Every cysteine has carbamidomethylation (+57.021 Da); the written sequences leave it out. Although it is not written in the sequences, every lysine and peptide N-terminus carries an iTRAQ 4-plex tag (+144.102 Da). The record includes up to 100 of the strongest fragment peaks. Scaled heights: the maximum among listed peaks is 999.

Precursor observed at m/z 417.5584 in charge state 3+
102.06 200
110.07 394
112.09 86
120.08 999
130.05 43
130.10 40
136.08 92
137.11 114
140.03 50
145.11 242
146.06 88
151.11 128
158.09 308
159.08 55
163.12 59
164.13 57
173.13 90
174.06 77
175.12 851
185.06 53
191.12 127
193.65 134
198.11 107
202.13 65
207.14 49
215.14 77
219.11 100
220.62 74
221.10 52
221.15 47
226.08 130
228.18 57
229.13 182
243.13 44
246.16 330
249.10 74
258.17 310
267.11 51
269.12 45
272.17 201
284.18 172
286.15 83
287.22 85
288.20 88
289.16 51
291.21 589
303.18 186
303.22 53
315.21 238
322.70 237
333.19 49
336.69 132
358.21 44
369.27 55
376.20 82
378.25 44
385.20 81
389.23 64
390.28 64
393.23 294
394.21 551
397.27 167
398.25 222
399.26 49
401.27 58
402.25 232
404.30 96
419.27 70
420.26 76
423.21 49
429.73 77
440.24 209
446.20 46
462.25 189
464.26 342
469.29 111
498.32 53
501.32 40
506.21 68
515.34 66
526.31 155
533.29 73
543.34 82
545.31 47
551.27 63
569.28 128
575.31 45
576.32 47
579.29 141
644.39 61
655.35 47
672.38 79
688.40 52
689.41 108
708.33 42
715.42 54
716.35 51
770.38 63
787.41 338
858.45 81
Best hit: RLEEDAFAR
Reliability: almost certain
Modified residues: only the fixed ones | Molecular formula: C51[13C]3H87N16[15N]O17 | Calculated mass: 1249.6537 Da | Precursor error: -0.3 ppm | Intensity explained: 50% | Backbone bonds with an ion: 7 of 8 | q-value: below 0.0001 | Protein's organism: Mus musculus | Precursor neutral mass: 1249.653 Da
Annotation:
mz,ion
102.06,imm. E
112.09,imm. R-17
120.08,imm. F
145.11,whole tag
151.11,b1^2
158.09,y1-17
175.12,y1
191.12,int(AF-28)
215.14,int(LE-28)
219.11,int(AF)
229.13,y2-17
243.13,int(LE)
246.16,y2
272.17,b3^2
336.69,b4^2
376.20,y3-17
385.20,b5-18^2
393.23,y3
394.21,b5^2
397.27,b2-17
429.73,b6^2
464.26,y4
515.34,a3
526.31,b3-17
543.34,b3
579.29,y5
644.39,a4
655.35,b4-17
672.38,b4
708.33,y6
770.38,b5-17
787.41,b5
858.45,b6

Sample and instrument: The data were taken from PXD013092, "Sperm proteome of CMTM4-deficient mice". Derived from Mus musculus. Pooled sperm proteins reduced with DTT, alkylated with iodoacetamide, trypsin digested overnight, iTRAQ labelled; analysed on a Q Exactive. Proteolysis was carried out with trypsin. The data come from Q Exactive.